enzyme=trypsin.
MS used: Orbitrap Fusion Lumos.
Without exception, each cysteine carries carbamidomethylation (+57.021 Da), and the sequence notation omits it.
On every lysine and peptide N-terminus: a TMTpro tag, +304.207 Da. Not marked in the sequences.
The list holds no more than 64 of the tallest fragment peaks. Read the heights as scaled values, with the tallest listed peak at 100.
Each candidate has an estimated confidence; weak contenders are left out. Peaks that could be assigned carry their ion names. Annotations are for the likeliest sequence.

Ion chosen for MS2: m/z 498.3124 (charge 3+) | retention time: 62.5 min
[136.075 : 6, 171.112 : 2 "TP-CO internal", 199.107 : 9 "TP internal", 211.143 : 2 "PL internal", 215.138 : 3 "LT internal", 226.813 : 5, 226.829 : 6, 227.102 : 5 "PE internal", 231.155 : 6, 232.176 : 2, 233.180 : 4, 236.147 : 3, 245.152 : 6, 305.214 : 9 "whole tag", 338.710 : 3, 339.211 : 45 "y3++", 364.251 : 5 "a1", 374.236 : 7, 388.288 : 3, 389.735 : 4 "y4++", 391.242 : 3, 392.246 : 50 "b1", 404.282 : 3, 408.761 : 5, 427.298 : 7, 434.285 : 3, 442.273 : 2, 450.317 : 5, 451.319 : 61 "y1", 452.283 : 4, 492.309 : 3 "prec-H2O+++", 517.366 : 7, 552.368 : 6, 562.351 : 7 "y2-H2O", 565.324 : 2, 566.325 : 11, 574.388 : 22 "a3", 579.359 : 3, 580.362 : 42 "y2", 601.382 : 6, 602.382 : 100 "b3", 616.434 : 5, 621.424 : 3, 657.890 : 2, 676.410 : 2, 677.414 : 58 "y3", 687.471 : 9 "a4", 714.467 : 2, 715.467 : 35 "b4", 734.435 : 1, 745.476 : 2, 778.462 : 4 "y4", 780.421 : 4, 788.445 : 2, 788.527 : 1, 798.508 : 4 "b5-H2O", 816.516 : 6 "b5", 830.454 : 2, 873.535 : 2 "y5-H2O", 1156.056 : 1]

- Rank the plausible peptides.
  * SPLLTPEK 0.99

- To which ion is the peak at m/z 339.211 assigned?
  m/z: 339.211 | Ion: y3++ | Description: the last 3 residues (PEK), charge 2+

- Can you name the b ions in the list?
  b1, b3, b4 and b5.

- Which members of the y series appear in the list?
  y1, y2, y3 and y4.

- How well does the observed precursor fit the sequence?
  Error in ppm: -0.3 (calculated m/z 498.3125).